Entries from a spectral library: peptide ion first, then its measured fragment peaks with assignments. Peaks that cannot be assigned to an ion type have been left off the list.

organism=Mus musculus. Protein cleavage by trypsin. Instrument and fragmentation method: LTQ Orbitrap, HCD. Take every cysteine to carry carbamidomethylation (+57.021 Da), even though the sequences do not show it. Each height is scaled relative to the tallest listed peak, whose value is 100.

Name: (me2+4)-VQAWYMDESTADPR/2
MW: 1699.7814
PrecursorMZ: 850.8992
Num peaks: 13
136.075 1 imm Y
157.108 1 y1-H2O
158.092 2 y1-NH3
175.119 16 y1
254.162 3 y2-H2O
255.145 6 y2-NH3
260.191 4 b2
272.172 100 y2
331.228 5 b3
646.321 1 y6
680.375 1 b5
775.365 2 y7
1569.676 1 y13
Confidence: high, 90%

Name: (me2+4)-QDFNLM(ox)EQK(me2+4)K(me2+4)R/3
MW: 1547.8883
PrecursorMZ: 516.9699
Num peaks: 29
120.081 15 imm F
133.127 100 a1
157.108 7 y1-H2O
175.119 22 y1
259.123 4 b2-NH3
276.149 3 b2
303.730 4 y4-NH3^2
312.243 12 y4^2
335.271 3 y2
377.145 8 internal-DFN
474.826 15 y7-CH4SO^2
495.423 3 y3
495.633 5 prec-CH4SO^3
495.970 5 prec-CH4SO^3 iso1
506.823 4 y7^2
531.847 22 y8-CH4SO^2
563.845 6 y8^2
605.382 34 y9-CH4SO^2
623.478 6 y4
637.378 7 y9^2
637.880 9 y9^2 iso1
662.895 57 y10-CH4SO^2
686.384 3 y10-NH3^2
686.885 4 y10-NH3^2 iso1
694.893 18 y10^2
752.521 7 y5
835.559 18 y6-CH4SO
948.641 8 y7-CH4SO
1062.688 3 y8-CH4SO
Confidence: high, 90%

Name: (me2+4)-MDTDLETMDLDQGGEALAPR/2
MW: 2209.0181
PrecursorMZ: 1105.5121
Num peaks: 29
136.109 100 a1
175.119 26 y1
255.145 21 y2-NH3
258.108 6 internal-GEA
272.172 47 y2
279.129 11 b2
315.131 8 internal-GGEA
326.179 8 y3-NH3
343.211 25 y3
456.294 8 y4
477.193 6 b4-H2O
495.206 54 b4
527.329 30 y5
608.286 16 b5
713.394 8 y7
737.333 13 b6
770.421 18 y8
820.376 12 b7-H2O
838.381 5 b7
880.463 10 y9-H2O
881.454 22 y9-NH3
898.476 68 y9
1013.493 21 y10
1126.583 42 y11
1241.607 20 y12
1372.641 18 y13
1473.711 23 y14
1602.769 8 y15
1715.822 8 y16
Confidence: high, 90%